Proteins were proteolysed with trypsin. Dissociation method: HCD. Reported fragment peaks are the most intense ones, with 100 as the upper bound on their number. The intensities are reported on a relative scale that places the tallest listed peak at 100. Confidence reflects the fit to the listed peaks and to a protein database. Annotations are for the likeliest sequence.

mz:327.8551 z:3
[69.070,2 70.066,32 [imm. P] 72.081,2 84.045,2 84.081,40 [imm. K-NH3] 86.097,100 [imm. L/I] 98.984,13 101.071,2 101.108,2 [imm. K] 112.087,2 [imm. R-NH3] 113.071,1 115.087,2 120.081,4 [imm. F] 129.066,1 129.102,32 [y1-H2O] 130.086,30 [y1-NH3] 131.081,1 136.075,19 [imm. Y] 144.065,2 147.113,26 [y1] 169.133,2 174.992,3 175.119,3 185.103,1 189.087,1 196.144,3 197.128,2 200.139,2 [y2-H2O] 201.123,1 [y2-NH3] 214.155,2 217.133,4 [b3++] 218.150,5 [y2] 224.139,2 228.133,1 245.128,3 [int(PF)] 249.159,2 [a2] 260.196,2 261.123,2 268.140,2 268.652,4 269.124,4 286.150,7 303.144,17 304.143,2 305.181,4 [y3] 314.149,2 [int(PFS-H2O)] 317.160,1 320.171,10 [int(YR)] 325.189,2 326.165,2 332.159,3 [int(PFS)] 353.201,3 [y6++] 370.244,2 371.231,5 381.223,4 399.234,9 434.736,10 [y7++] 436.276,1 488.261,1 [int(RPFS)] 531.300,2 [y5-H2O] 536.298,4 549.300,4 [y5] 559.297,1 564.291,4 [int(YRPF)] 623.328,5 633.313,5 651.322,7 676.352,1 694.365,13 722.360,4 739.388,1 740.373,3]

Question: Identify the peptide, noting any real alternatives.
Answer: LYRPFSAK
Confidence: 0.99
Other contenders: nothing close

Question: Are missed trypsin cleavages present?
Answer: No site was missed.